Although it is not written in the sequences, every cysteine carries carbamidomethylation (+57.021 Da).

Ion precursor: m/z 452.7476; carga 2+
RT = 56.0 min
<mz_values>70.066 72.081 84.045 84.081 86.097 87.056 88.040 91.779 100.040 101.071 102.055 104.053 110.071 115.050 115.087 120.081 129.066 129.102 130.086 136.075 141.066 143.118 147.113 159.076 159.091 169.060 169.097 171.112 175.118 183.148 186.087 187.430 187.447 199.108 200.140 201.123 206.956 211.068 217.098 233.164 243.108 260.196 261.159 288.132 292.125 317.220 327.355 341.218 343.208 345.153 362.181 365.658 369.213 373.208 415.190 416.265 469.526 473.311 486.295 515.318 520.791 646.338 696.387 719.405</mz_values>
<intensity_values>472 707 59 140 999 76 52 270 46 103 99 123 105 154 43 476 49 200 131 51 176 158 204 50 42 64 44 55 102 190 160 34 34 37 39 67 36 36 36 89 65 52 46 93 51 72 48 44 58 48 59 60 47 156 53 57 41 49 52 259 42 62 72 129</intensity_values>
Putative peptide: GGAGFPTGLK
How sure: confident
Molecular formula: C41H65N11O12 | Calculated mass: 903.4814 Da | Precursor error: -0.8 ppm | Share of listed intensity explained: 55% | Organism: Mus musculus
Ions assigned: Imm-P 70.07 | Imm-K-NH3 84.08 | Imm-L/I 86.10 | a2 87.06 | int(GA-CO) 101.07 | b2 115.05 | Imm-F 120.08 | int(GA) 129.07 | y1-H2O 129.10 | y1-NH3 130.09 | int(TG-H2O) 141.07 | int(GL-CO) 143.12 | y1 147.11 | int(TG) 159.08 | int(GL) 171.11 | b3 186.09 | int(PT) 199.11 | b4 243.11 | y2 260.20 | y3 317.22 | int(PTGL) 369.21 | y5 515.32 | y7 719.41

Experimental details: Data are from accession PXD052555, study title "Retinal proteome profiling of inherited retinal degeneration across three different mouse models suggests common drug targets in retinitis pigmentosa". Taxon: Mus musculus. Conditions of this sample: material: retina; genotype: Pde6b rd10 homozygous; health: retinitis pigmentosa model; time: postnatal day 38; setting: dark rearing to postnatal day 28, then cyclic light rearing for 9 days; sex: female. The proteins underwent trypsin digestion. Fragmentation was carried out by HCD, with Q Exactive as the instrument.